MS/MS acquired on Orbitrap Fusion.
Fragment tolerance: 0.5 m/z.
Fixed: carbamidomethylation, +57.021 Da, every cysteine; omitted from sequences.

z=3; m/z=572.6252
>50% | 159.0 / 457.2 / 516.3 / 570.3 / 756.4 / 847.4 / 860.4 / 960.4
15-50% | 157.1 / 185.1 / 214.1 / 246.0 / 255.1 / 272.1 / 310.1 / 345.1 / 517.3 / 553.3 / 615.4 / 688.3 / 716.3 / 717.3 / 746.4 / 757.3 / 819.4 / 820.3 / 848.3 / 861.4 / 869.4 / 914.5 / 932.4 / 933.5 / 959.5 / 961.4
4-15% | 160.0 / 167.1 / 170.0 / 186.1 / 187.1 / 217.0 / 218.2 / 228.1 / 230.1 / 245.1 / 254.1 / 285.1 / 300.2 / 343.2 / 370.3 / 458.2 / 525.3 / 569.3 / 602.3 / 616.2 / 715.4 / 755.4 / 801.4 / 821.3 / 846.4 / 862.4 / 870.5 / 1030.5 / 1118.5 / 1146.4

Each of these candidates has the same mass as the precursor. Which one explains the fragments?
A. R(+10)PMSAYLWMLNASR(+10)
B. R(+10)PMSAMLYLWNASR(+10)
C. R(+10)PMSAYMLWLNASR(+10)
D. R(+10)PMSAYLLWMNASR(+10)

R(+10)PMSAYMLWLNASR(+10) (C).

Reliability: 99%
Fragment matches:
159.0  W immonium
167.1  y1-H2O
185.1  y1
254.1  y2-H2O
255.1  y2-NH3
272.1  y2
343.2  y3
457.2  y4
458.2  y4 iso1
525.3  a5
553.3  b5
570.3  y5
688.3  a6
716.3  b6
717.3  b6 iso1
756.4  y6
757.3  y6 iso1
847.4  b7
848.3  b7 iso1
869.4  y7
870.5  y7 iso1
960.4  b8
961.4  b8 iso1
1146.4  b9